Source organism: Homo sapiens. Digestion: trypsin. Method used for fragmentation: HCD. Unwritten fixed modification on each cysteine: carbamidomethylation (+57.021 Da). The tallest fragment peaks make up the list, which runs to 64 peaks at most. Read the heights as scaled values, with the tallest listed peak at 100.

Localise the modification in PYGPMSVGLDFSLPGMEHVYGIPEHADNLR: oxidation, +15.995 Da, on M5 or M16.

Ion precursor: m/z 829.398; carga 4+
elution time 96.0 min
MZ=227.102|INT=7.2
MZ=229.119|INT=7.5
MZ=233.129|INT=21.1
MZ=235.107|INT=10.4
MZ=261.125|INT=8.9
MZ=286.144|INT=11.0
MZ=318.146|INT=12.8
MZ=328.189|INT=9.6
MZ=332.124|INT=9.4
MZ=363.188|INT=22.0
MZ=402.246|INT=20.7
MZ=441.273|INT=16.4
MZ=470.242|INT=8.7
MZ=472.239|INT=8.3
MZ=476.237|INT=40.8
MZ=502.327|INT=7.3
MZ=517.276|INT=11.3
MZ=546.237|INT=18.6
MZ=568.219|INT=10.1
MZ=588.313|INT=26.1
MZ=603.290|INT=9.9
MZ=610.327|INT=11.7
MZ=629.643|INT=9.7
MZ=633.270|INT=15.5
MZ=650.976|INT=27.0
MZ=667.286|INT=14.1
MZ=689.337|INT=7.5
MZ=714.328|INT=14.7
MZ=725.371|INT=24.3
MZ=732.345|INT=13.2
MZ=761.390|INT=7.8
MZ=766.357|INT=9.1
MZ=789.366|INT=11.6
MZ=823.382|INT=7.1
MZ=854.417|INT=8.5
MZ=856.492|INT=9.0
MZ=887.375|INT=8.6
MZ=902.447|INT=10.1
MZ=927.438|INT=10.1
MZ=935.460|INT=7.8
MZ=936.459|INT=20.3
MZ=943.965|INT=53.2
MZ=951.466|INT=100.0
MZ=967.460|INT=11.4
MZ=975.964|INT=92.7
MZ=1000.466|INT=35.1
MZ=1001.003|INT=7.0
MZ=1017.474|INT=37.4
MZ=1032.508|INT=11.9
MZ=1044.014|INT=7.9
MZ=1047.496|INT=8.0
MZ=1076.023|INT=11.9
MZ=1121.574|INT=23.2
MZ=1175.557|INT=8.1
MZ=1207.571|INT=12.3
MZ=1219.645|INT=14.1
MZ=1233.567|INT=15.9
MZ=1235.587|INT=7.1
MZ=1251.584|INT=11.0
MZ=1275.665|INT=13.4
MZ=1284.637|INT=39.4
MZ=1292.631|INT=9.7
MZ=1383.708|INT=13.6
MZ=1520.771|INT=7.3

On the basis of y17+++ at 650.976, y17++ at 975.964 and b10+ at 1017.474, the site that fits is M16, not M5. M16 carries the modification: PYGPMSVGLDFSLPGM(+15.99)EHVYGIPEHADNLR.

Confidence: 98%
What each peak is: 402.246 y3+, 517.276 y4+, 588.313 y5+, 725.371 y6+, 363.188 y6++, 854.417 y7+, 951.466 y8+, 476.237 y8++, 1121.574 y10+, 1284.637 y11+, 1383.708 y12+, 1520.771 y13+, 927.438 y16++, 975.964 y17++, 650.976 y17+++, 1032.508 y18++, 1076.023 y19++, 967.460 y26+++, 261.125 b2+, 318.146 b3+, 546.237 b5+, 633.270 b6+, 732.345 b7+, 789.366 b8+, 902.447 b9+, 1017.474 b10+, 1251.584 b12+, 1047.496 b29+++, 286.144 y5-NH3++, 943.965 y17-CH4SO++, 714.328 b7-H2O+, 1233.567 b12-H2O+, 233.129 a2+, 227.102 int PE, 229.119 int LD, 235.107 int FS, 568.219 int PGM(+15.99)EH, 667.286 int PGM(+15.99)EHV